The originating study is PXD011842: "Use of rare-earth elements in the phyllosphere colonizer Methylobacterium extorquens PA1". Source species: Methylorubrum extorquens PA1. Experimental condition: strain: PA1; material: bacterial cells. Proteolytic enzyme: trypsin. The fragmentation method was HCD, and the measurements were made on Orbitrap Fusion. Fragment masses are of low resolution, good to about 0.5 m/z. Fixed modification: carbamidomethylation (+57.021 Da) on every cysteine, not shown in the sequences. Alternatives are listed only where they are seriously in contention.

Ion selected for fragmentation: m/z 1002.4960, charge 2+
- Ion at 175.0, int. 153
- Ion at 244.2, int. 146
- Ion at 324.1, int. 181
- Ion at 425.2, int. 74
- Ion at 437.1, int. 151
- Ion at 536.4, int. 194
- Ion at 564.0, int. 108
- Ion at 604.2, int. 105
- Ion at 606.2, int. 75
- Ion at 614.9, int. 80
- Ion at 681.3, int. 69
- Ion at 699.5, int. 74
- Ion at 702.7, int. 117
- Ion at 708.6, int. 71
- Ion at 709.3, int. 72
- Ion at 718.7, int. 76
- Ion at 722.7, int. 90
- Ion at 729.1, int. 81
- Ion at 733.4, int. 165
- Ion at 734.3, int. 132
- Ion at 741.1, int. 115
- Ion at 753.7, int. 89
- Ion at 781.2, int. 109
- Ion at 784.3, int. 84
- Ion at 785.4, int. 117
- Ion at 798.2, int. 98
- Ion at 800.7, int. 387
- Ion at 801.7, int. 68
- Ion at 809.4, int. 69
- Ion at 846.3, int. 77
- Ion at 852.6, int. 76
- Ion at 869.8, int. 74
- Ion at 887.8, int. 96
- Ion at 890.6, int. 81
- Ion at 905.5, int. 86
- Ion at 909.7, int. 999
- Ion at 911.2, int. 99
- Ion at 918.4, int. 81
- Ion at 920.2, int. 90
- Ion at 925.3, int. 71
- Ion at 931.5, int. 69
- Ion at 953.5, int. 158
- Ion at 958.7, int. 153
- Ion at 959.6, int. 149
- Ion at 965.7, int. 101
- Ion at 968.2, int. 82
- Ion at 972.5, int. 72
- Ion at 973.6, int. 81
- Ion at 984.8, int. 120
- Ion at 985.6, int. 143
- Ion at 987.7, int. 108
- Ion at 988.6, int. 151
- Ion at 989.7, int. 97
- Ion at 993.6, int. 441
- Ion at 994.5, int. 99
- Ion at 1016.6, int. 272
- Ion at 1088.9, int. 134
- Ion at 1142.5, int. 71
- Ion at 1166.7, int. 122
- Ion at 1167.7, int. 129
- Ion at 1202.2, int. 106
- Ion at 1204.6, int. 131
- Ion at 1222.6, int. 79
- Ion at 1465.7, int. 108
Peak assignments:
y1 +R 175.0
y6 800.7
y8 +TD 1016.6
y15 2+ 909.7
b3 +ADH 324.1
b4 +I 437.1
b5 +V 536.4
b9 988.6
b11 +TD 1204.6
precursor-H2O 2+ 993.6
y6 13C 801.7
b9 13C 989.7
Peptide call: ADHIVSSYDTDLENLRR
Match confidence: confident, 99%
Chemical formula: C84H134N26O31
Theoretical neutral mass: 2002.9708 Da
Precursor mass error: +3.3 ppm
Backbone bonds with an ion: 7 of 16
Taxon: Methylorubrum extorquens